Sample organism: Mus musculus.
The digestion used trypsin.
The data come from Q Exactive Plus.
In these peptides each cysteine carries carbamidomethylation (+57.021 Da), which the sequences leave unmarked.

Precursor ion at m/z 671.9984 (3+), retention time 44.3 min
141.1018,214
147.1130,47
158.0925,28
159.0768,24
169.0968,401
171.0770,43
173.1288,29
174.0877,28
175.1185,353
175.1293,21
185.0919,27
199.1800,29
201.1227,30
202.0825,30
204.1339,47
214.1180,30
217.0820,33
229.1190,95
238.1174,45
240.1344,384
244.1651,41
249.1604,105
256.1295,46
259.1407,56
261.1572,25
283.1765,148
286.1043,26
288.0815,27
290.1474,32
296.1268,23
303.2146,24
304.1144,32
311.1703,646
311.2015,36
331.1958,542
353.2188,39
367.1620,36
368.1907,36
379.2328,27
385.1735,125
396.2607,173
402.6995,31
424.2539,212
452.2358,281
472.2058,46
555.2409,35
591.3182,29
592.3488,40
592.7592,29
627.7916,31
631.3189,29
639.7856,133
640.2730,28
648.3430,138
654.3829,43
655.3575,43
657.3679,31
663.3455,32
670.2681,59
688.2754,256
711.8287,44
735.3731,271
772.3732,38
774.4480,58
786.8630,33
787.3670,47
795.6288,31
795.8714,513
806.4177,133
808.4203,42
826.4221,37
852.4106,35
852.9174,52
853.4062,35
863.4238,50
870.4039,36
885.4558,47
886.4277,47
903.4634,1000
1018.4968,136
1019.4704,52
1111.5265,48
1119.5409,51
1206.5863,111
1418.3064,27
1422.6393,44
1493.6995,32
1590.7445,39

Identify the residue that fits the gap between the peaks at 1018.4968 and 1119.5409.
Observed 101.0441, residue mass 101.0477, matched to threonine (T).

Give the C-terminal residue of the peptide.
R (arginine).

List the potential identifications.
PAAALPASESTDPASGSSNKR [99%]

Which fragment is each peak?
175.1185: y1 +R, 303.2146: y2 +K, 591.3182: y5 +SSN, 648.3430: y6 +G, 735.3731: y7 +S, 368.1907: y7²⁺, 806.4177: y8 +A, 903.4634: y9 +P, 452.2358: y9²⁺, 1018.4968: y10 +D, 1119.5409: y11 +T, 1206.5863: y12 +S, 1422.6393: y14 +SE, 711.8287: y14²⁺, 1493.6995: y15 +A, 1590.7445: y16 +P, 795.8714: y16²⁺, 852.4106: y17²⁺ +L, 169.0968: b2 +PA, 240.1344: b3 +A, 311.1703: b4 +A, 424.2539: b5 +L, 592.3488: b7 +PA, 808.4203: b9 +SE, 1111.5265: b12 +STD, 158.0925: y1-NH3, 631.3189: y6-NH3, 885.4558: y9-H2O, 886.4277: y9-NH3, 786.8630: y16-H2O²⁺, 787.3670: y16-NH3²⁺, 141.1018: a2, 283.1765: a4, 396.2607: a5, 159.0768: int(AS), 174.0877: int(SN-CO), 202.0825: int(SN), 214.1180: int(AAA), 217.0820: int(SE), 238.1174: int(PAS-H2O), 256.1295: int(PAS), 286.1043: int(SES-H2O), 304.1144: int(SES), 353.2188: int(AALP), 385.1735: int(PASE), 472.2058: int(PASES), 852.9174: y17²⁺ M+1

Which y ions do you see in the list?
y1, y2, y5, y6, y7, y8, y9, y10, y11, y12, y14, y15, y16 and y17.

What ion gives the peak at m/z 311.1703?
It is b4 at m/z 311.1703: the first 4 residues (PAAA), charge 1+.

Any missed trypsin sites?
1: after K20.

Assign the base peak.
m/z 903.4634: y9, the last 9 residues (PASGSSNKR), charge 1+.